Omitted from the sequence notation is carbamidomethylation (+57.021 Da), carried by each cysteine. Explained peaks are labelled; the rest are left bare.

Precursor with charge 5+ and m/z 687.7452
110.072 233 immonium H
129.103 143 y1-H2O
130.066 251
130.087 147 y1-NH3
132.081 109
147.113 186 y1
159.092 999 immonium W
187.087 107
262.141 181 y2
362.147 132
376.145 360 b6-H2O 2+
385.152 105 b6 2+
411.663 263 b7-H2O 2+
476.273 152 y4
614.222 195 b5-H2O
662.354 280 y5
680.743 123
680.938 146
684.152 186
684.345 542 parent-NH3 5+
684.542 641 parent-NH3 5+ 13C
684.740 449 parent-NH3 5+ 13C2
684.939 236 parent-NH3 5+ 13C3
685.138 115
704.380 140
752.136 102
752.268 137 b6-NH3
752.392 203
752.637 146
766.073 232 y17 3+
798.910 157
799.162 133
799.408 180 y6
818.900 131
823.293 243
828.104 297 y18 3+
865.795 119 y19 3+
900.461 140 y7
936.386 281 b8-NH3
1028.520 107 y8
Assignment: QDWSDHAIWWEQKRQWLLQTHWTLDK [0.90]
Mods: none; Molecular formula: C160H224N44O42; Monoisotopic mass: 3433.6745 Da; Protein match: Fermitin family homolog 3 (FERMT3, Q86UX7); Protein positions: 57-82; Measured neutral mass: 3433.690 Da; Residues whose order the peaks leave open: Q1-H6, W10-L18, T23-L24

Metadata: The sample under study is from Homo sapiens. Protein cleavage by trypsin. Fragmented using HCD.